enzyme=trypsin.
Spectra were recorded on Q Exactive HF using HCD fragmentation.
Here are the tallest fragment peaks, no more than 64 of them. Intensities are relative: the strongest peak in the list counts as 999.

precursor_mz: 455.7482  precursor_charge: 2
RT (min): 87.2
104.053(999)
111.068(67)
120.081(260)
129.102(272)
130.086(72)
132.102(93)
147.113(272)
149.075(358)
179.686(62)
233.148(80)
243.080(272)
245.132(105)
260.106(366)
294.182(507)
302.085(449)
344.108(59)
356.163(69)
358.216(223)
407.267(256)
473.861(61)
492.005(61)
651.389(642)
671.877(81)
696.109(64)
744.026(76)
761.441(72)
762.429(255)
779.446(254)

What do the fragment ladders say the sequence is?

The precursor ion at m/z 455.7482 carries charge 2+, so its neutral mass is 909.482 Da.

y ladder (C-terminus first), start = water + proton (19.018):
y1 147.113: +128.095 = K
y2 294.182: +147.069 = F
y3 407.267: +113.085 = L/I
y5 651.389: +244.122 = a gap consistent with F + P, or L/I + M
y6 779.446: +128.057 = Q
Delta mass, final y ion to intact peptide (MH+): 131.04 = M

Putting the steps together: MQ[gap 244.122]LFK. This is not a full sequence. Leu and Ile weigh the same, so both are written L.

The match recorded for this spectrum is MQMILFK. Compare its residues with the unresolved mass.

MI weighs 244.125, for the gap of 244.122.
Its calculated mass is 909.482 Da, and the precursor gives 909.482.

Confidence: 99%
Identified fragments:
- 104.05: imm. M
- 120.08: imm. F
- 129.10: y1-H2O
- 130.09: y1-NH3
- 147.11: y1
- 243.08: b2-NH3
- 245.13: internal MI
- 260.11: b2
- 294.18: y2
- 358.22: internal MIL
- 407.27: y3
- 651.39: y5
- 762.43: y6-NH3
- 779.45: y6